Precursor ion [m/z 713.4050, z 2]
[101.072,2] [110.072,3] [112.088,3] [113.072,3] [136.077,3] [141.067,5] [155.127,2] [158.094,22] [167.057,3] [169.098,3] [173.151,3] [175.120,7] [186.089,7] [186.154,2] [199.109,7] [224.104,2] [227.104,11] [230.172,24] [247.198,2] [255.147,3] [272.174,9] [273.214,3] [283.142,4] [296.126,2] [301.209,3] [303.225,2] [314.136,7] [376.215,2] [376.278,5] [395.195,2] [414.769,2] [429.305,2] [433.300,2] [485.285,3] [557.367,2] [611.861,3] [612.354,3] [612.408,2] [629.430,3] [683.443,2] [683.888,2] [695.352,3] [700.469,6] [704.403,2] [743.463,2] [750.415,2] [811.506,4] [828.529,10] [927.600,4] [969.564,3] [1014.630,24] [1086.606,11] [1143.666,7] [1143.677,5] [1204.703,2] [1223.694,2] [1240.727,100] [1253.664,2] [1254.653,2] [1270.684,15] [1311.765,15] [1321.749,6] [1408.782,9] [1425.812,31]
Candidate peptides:
1) NAPESVQAK[TMT6plex]PR | high, 99%
Chemical formula: C58[13C]4H105N18[15N]O19
Monoisotopic mass: 1424.7939 Da
Mass error: +1.1 ppm
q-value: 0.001
Precursor neutral mass: 1424.795 Da
Fragment matches:
imm(Q): 101.072
imm(R-NH3): 112.088
a2: 158.094
internal-AP: 169.098
y1: 175.120
b2: 186.089
internal-PE-CO: 199.109
internal-PE: 227.104
cleaved tag: 230.172
a3: 255.147
y2: 272.174
b3: 283.142
internal-PES-H2O: 296.126
internal-PES: 314.136
y5^2+: 414.769
internal-AK[TMT6plex]: 429.305
internal-QAK[TMT6plex]: 557.367
y9-H2O^2+: 611.861
y9-NH3^2+: 612.354
y3-NH3: 612.408
y3: 629.430
y4-NH3: 683.443
y4: 700.469
parent-H2O^2+: 704.403
y5-NH3: 811.506
y5: 828.529
y6: 927.600
y7: 1014.630
y8: 1143.666
y9-NH3: 1223.694
y9: 1240.727
y10: 1311.765
parent: 1425.812

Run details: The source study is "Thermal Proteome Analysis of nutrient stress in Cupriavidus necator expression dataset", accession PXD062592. Source organism: Cupriavidus necator H16. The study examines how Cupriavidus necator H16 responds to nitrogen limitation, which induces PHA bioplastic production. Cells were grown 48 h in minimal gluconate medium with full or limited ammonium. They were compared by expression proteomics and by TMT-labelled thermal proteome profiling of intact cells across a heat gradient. Conditions of this sample: strain: H16; material: cells. The proteins had been digested by trypsin. The measurements were made on Q Exactive. The peak lists were processed by MaxQuant, which moves fragments of known charge to their 1+ m/z.